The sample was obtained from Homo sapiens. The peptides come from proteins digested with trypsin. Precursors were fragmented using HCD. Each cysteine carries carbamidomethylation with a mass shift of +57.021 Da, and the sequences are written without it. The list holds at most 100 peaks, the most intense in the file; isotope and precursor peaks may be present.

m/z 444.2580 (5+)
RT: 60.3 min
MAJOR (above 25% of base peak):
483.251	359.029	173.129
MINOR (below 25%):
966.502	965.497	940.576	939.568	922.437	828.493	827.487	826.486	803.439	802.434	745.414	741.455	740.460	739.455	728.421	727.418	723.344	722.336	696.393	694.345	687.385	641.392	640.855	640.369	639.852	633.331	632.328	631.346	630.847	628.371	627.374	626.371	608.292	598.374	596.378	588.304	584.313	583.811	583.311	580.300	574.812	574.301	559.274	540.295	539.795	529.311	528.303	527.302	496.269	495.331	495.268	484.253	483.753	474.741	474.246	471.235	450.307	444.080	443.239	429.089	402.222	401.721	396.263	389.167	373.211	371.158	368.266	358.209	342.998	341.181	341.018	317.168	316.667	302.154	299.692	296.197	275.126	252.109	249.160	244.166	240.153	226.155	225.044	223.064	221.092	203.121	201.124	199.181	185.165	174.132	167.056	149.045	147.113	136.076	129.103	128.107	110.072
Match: SLPKGIMVLLSIYGLHHNPK
Match confidence: very high
Mods: none
Elemental formula: C103H169N27O25S
Calculated monoisotopic mass: 2216.2504 Da
Error: +1.5 ppm
Bonds covered: 15 of 19
Precursor neutral mass: 2216.254 Da
Order not fixed by the main ion series: S1-L2, P3-I6
Peaks accounted for: [(173.129, "a2+"), (483.251, "y8++"), (626.371, "internal PKGIMV"), (583.311, "y10++"), (483.753, "y8++ 13C"), (583.811, "y10++ 13C"), (136.076, "immonium Y"), (244.166, "y2+"), (826.486, "b8+"), (201.124, "b2+"), (727.418, "b7+"), (965.497, "y8+"), (401.721, "y7++"), (527.302, "internal PKGIM"), (495.268, "y4+"), (627.374, "internal PKGIMV 13C"), (226.155, "y2-H2O+"), (802.434, "y7+"), (632.328, "y5+"), (316.667, "y5++"), (539.795, "y9++"), (639.852, "y11++"), (358.209, "y3+"), (252.109, "internal HN"), (939.568, "b9+"), (484.253, "y8++ 13C2"), (827.487, "b8+ 13C"), (584.313, "y10++ 13C2"), (129.103, "y1-H2O+"), (402.222, "y7++ 13C"), (110.072, "immonium H"), (966.502, "y8+ 13C"), (174.132, "a2+ 13C"), (803.439, "y7+ 13C"), (728.421, "b7+ 13C"), (540.295, "y9++ 13C"), (596.378, "b6+"), (630.847, "y11-H2O++"), (147.113, "y1+"), (633.331, "y5+ 13C"), (528.303, "internal PKGIM 13C"), (828.493, "b8+ 13C2"), (341.181, "y3-NH3+"), (574.301, "y10-H2O++"), (628.371, "internal PKGIMV 13C2"), (275.126, "internal HH"), (940.576, "b9+ 13C"), (474.741, "y8-NH3++"), (317.168, "y5++ 13C"), (496.269, "y4+ 13C"), (631.346, "y11-H2O++ 13C"), (396.263, "internal LPKG"), (389.167, "internal HHN"), (471.235, "internal YGLH"), (221.092, "internal YG"), (745.414, "y6+"), (529.311, "internal PKGIM 13C2"), (687.385, "y12-H2O++"), (373.211, "y6++"), (302.154, "internal GIM"), (696.393, "y12++")]